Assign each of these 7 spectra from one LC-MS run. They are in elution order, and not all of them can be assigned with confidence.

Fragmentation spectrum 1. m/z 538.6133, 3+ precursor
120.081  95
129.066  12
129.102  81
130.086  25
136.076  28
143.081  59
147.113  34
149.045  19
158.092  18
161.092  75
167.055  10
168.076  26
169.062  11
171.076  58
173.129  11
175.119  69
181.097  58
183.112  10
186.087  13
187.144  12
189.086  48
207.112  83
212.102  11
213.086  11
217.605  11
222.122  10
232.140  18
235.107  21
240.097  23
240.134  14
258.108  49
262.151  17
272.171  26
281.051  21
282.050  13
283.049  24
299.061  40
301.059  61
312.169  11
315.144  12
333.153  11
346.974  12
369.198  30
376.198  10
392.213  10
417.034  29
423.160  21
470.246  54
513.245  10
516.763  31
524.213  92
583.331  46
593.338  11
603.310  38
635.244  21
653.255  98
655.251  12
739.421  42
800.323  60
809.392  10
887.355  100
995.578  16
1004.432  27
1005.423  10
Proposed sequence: QGFPMK[+58.0055]QGVLTHGR
Estimated probability: 40%
Close rivals: none of these, probability 60%
Ions assigned: 120.081 [imm(F)] | 175.119 [y1+] | 470.246 [y4+] | 583.331 [y5+] | 739.421 [y7+] | 369.198 [y3+] | 168.076 [b2-H2O+] | 232.140 [y2+] | 158.092 [a2+] | 186.087 [b2+] | 315.144 [b3-H2O+] | 333.153 [b3+] | 169.062 [b2-NH3+]

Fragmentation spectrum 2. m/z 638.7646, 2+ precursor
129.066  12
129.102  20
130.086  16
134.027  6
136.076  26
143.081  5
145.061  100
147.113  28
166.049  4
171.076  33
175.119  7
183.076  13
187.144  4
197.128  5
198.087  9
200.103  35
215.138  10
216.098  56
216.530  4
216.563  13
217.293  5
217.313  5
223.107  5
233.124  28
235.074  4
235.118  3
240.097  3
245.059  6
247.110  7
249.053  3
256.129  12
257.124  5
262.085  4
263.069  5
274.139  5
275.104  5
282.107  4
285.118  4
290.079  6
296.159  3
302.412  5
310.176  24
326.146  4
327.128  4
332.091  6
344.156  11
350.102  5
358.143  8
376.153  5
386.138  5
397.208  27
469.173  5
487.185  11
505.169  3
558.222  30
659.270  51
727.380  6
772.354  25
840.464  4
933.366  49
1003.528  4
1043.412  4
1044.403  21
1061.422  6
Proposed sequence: SGAQC[+58.0055]ITC[+58.0055]SYK
Estimated probability: 90%
Protein match: FACT complex subunit SSRP1 (Ssrp1, Q08943)
Organism: Mus musculus
Ions assigned: 145.061 [b2+] | 216.098 [b3+] | 659.270 [y5+] | 933.366 [y7+] | 200.103 [int(AQ)] | 558.222 [y4+] | 147.113 [y1+] | 397.208 [y3+] | 136.076 [imm(Y)] | 772.354 [y6+] | 310.176 [y2+] | 1044.403 [y8-NH3+] | 129.102 [y1-H2O+] | 130.086 [y1-NH3+] | 129.066 [int(GA)] | 344.156 [b4+] | 215.138 [int(IT)] | 198.087 [b3-H2O+] | 358.143 [int(C[+58.0055]IT-H2O)] | 247.110 [int(C[+58.0055]I-CO)] | 245.059 [int(TC[+58.0055]-H2O)] | 290.079 [int(QC[+58.0055])] | 332.091 [int(TC[+58.0055]S-H2O)] | 1061.422 [y8+] | 376.153 [int(C[+58.0055]IT)] | 263.069 [int(TC[+58.0055])] | 350.102 [int(TC[+58.0055]S)] | 275.104 [int(C[+58.0055]I)] | 257.124 [int(GAQ)] | 197.128 [int(IT-H2O)] | 235.074 [int(TC[+58.0055]-CO)] | 327.128 [b4-NH3+] | 1043.412 [y8-H2O+] | 326.146 [b4-H2O+] | 187.144 [int(IT-CO)] | 262.085 [int(QC[+58.0055]-CO)] | 249.053 [int(C[+58.0055]S)] | 505.169 [b5+]

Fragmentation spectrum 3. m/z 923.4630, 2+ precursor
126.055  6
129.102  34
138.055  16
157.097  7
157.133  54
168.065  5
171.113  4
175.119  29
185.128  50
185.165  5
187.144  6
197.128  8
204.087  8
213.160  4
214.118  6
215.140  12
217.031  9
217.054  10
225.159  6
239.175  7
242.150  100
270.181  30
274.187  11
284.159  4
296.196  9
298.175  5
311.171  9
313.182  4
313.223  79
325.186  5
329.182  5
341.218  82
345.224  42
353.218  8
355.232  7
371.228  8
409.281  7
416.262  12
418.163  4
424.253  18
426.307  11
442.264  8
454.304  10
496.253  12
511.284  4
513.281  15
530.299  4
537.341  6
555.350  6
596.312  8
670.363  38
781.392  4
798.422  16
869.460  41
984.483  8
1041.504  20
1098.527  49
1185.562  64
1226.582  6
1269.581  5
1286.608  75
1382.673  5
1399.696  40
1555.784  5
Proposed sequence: none found

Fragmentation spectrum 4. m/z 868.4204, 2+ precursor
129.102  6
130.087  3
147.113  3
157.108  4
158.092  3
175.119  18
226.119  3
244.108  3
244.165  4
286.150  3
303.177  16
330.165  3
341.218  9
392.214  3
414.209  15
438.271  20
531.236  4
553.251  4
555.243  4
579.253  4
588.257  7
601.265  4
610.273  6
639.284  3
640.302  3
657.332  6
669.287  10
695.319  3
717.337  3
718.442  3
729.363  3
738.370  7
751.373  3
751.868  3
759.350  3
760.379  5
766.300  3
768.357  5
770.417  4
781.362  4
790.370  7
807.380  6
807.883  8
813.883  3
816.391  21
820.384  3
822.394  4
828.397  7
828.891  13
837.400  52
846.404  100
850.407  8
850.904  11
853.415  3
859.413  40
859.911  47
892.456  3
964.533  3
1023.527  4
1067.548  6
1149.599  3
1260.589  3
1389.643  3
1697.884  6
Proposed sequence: no confident match

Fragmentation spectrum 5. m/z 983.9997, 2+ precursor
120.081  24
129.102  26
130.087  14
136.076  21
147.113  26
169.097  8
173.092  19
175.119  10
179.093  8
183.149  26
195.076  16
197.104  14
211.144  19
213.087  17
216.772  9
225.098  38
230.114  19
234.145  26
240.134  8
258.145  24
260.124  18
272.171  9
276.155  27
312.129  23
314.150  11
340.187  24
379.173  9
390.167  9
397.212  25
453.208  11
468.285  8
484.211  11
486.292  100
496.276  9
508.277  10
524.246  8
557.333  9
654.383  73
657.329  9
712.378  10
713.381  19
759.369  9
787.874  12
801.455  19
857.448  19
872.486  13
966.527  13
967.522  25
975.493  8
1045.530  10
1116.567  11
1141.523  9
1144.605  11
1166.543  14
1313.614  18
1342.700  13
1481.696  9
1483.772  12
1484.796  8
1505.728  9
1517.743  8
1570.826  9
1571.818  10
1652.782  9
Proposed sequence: EFKC[+58.0055]RVNSAAFPAPIEK via the M+2 peak
Estimated probability: 90%
Ions assigned: 486.292 [y4+] | 654.383 [y6+] | 276.155 [y2+] | 129.102 [y1-H2O+] | 147.113 [y1+] | 258.145 [y2-H2O+] | 340.187 [int(PIE)] | 120.081 [imm(F)] | 801.455 [y7+] | 230.114 [int(SAA)] | 130.087 [y1-NH3+] | 872.486 [y8+] | 1144.605 [y11+] | 508.277 [int(PAPIE)] | 557.333 [y5+] | 468.285 [y4-H2O+]

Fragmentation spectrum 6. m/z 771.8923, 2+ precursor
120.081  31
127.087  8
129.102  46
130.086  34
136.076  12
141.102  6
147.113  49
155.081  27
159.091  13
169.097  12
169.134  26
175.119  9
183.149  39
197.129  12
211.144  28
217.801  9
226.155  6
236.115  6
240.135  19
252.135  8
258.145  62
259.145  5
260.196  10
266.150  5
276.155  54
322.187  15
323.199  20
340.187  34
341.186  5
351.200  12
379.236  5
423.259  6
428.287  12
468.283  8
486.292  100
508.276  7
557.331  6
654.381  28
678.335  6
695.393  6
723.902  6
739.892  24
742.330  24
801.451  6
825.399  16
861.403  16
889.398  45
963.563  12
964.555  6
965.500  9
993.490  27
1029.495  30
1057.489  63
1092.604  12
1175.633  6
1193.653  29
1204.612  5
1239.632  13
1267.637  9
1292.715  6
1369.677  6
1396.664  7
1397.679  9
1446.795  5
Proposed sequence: C[+58.0055]RVNS[-18.0106]AAFPAPIEK
Estimated probability: 35%
Close rivals: none of these, probability 65%
Ions assigned: 486.292 [y4+] | 1057.489 [b10+] | 258.145 [y2-H2O+] | 276.155 [y2+] | 147.113 [y1+] | 129.102 [y1-H2O+] | 889.398 [b8+] | 183.149 [int(PI-CO)] | 130.086 [y1-NH3+] | 340.187 [int(PIE)] | 120.081 [imm(F)] | 1029.495 [a10+] | 211.144 [int(PI)] | 654.381 [y6+] | 742.330 [b7+] | 861.403 [a8+] | 169.097 [int(PA)] | 1397.679 [b13+ 13C] | 468.283 [y4-H2O+] | 1396.664 [b13+] | 508.276 [int(PAPIE)] | 141.102 [int(PA-CO)] | 557.331 [y5+] | 801.451 [y7+] | 266.150 [int(PAP)] | 379.236 [int(PAPI)]

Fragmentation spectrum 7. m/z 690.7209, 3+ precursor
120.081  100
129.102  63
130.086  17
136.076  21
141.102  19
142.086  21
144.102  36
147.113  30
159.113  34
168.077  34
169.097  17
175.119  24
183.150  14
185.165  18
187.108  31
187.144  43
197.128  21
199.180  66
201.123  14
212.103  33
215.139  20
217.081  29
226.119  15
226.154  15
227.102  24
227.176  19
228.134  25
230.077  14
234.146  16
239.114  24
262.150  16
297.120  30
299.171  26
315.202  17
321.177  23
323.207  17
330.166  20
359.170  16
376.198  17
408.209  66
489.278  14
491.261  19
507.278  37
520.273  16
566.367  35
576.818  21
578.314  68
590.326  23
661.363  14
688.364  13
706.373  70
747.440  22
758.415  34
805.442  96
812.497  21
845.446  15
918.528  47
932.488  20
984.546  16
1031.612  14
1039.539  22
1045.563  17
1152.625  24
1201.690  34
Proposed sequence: K[+58.0055]KPAGPSVSELIVQAVSSSK
Estimated probability: 50%
Close rivals: KK[+58.0055]PAGPSVSELIVQAVSSSK, probability 25%; none of these, probability 25%
Ions assigned (top candidate): 805.442 [y8+] | 706.373 [y7+] | 578.314 [y6+] | 408.209 [y4+] | 129.102 [y1-H2O+] | 918.528 [y9+] | 507.278 [y5+] | 159.113 [a1+] | 147.113 [y1+] | 299.171 [int(VQA)] | 1152.625 [b11+] | 321.177 [y3+] | 1039.539 [b10+] | 576.818 [b11++] | 330.166 [int(SEL)] | 315.202 [b2+] | 130.086 [y1-NH3+] | 262.150 [b5-NH3++] | 234.146 [y2+] | 520.273 [b10++] | 226.119 [int(PAG)] | 1031.612 [y10+] | 688.364 [y7-H2O+]

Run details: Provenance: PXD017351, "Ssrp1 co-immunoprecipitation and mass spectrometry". The sample originates from Mus musculus. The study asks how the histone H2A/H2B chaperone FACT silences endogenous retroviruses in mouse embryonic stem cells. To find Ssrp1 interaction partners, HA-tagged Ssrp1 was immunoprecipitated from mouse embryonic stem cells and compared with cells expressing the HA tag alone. Sample conditions: strain: E14 embryonic stem cells; material: cells; treatment: bait: 3HA-Ssrp1; extract: anti-HA immunoprecipitation. The protein sample was treated with trypsin for digestion. Acquired on Q Exactive with HCD.